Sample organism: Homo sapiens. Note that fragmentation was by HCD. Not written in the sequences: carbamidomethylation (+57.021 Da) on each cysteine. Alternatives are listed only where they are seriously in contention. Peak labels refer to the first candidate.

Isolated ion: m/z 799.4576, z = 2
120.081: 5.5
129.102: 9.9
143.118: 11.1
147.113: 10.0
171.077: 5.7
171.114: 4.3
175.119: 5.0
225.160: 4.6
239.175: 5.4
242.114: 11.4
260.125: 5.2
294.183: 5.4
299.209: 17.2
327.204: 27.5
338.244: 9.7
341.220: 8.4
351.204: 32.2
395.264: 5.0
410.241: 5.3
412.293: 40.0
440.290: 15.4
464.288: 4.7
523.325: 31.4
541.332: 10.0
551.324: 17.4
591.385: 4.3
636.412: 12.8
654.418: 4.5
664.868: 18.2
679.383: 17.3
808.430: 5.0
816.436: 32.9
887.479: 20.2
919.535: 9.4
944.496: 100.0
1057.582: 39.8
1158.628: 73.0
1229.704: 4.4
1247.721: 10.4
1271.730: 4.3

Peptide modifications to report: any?
Negative.

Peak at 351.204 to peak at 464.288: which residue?
The residue mass of leucine or isoleucine (L/I) is 113.084, which matches the gap of 113.084.

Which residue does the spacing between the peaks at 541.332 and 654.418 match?
For a gap of 113.086, the match is leucine or isoleucine (L/I), with residue mass 113.084.

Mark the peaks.
y1 +K	147.113
y2 +F	294.183
y3 +G	351.204
y4 +I	464.288
y5 +S	551.324
y6 +Q	679.383
y7 +H	816.436
y8 +A	887.479
y9 +G	944.496
y10 +L	1057.582
y11 +T	1158.628
y12 +I	1271.730
y13++ +G	664.868
b2 +LG	171.114
b4 +VG	327.204
b5 +I	440.290
b6 +T	541.332
b7 +L	654.418
b10 +GAH	919.535
b13 +QSI	1247.721
y1-H2O	129.102
b6-H2O	523.325
b7-H2O	636.412
b13-H2O	1229.704
a2	143.118
a4	299.209
a5	412.293
imm. F	120.081

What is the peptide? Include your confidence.
LGVGITLGAHQSIGFK (secure)

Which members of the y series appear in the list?
y1, y2, y3, y4, y5, y6, y7, y8, y9, y10, y11, y12 and y13.

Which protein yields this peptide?
Very long-chain specific acyl-CoA dehydrogenase, mitochondrial (ACADVL, P49748), residues 172 to 187.

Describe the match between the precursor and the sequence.
The mass error is +1.2 ppm, as the calculated m/z is 799.4567.